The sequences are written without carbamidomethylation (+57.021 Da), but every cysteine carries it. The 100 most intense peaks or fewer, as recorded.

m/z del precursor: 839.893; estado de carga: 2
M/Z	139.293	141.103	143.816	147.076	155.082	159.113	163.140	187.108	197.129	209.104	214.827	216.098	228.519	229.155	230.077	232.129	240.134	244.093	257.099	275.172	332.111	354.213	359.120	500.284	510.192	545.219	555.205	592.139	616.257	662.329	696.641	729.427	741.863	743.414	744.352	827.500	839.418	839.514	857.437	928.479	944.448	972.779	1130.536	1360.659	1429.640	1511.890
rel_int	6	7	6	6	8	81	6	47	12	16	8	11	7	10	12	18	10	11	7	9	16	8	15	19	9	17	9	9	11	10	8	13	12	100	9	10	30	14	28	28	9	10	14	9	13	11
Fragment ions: y2 = 232.129, b2 = 187.108, b5 = 545.219, b6 = 616.257, b7 = 744.352, b8 = 857.437, b9 = 928.479, b11 = 1130.536, b14-H2O = 1429.640, a2 = 159.113, internal-SDE = 332.111, internal-DNE = 359.120
Proposed peptide: SVDNEAKIASDETSVN - 99%
Mods: none | Calculated mass: 1677.7693 Da | Matched intensity: 40% | Cleavages seen: 8 of 15 | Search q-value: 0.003 | Protein match: RanBP2-type domain-containing protein (npp-7, P91457) | Protein's organism: Caenorhabditis elegans | Neutral mass: 1677.771 Da | Termini: one end was not made by the enzyme

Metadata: Derived from Caenorhabditis elegans. Experimental condition: strain: syp-4::ha(ie29); gfp::cosa-1(meIs8); genotype: HA-tagged SYP-4, GFP-tagged COSA-1; material: meiotic nuclei from germline; time: young adult (48 hours after L1); medium: peptone-enriched nematode growth medium with E. coli OP50; treatment: bait: anti-HA antibody (SYP-4::HA); extract: anti-HA immunoprecipitation, in-gel digestion. Proteolysis: chymotrypsin.